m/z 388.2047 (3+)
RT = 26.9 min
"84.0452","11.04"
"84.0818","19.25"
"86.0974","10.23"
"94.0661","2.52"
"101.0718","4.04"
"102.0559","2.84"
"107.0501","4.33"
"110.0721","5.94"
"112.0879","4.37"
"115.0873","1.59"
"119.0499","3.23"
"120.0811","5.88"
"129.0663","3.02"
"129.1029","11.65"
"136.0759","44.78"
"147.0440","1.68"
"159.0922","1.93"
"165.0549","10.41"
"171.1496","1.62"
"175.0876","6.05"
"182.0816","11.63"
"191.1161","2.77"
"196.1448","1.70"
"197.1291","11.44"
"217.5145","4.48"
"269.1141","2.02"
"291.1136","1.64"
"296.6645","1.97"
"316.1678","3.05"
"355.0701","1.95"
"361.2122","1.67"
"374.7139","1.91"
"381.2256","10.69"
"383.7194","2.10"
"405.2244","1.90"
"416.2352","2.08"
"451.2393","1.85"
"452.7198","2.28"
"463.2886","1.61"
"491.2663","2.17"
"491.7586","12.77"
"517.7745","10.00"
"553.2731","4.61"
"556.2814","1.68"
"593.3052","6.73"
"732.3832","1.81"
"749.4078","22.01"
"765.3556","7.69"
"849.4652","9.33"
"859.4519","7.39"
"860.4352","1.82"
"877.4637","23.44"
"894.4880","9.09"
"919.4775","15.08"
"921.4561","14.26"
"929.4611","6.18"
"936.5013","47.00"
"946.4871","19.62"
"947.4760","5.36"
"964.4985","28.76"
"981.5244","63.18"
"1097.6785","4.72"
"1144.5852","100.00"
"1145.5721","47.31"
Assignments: y1 +Y = 182.0816, y4 +RSQ = 553.2731, y7 +PRD = 921.4561, y8++ +I = 517.7745, b6++ = 383.7194, b8 +SQ = 981.5244, b8++ = 491.2663, y7-NH3++ = 452.7198, b5-NH3 = 593.3052, b5-H2O++ = 296.6645, b6-NH3 = 749.4078, b6-H2O++ = 374.7139, b8-NH3 = 964.4985, a1 = 101.0718, imm(Q-NH3) = 84.0452, imm(L/I) = 86.0974, imm(R-NH3) = 112.0879, imm(Y) = 136.0759
What it could be:
  QIPRDRSQY, very likely
PTMs: none; Molecular formula: C49H79N17O16; Calculated monoisotopic mass: 1161.5891 Da; Share of listed intensity explained: 35%; Bond coverage: 5 of 8; Source protein: Lysosome-associated membrane glycoprotein 5 (LAMP5, Q9UJQ1); Taxon: Homo sapiens; Measured neutral mass: 1161.592 Da; Order taken from the database: P3-D5, S7-Q8

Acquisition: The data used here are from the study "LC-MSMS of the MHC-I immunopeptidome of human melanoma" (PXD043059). This sample is of Homo sapiens origin. The peptides went into the measurement without being digested by a protease. Measured on orbitrap.